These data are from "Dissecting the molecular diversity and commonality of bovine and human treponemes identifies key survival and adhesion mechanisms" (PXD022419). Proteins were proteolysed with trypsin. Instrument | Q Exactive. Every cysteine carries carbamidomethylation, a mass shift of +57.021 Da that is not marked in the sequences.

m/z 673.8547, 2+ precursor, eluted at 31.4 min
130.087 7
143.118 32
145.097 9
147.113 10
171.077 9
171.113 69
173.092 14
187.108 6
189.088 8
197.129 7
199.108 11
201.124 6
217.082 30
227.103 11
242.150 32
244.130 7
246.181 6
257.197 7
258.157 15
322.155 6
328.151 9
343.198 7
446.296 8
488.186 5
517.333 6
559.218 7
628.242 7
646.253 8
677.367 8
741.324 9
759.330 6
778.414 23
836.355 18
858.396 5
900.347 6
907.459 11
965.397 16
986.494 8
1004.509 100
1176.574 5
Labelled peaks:
147.113  y1
246.181  y2
446.296  y4
517.333  y5
677.367  y6
778.414  y7
907.459  y8
1004.509  y9
171.113  b2
242.150  b3
343.198  b4
130.087  y1-17
986.494  y9-18
143.118  a2
145.097  int AT-28
173.092  int AT
199.108  int TP
201.124  int SL
227.103  int PE
244.130  int AAT
328.151  int TPE
559.218  int PETCA
646.253  int PETCAS
Putative peptide: VAATPETCASLVK
Confidence: firm
Not ruled out: none in contention
Modified residues: only the fixed ones | Formula: C57H99N15O20S | Error: +2.7 ppm | Intensity explained: 71% | Bonds covered: 10 of 12 | From protein: proton-translocating NAD(P)(+) transhydrogenase (TPE_1738, S5ZNP3) | Protein positions: 7-19 | Order taken from the database: V1-A2, S10-L11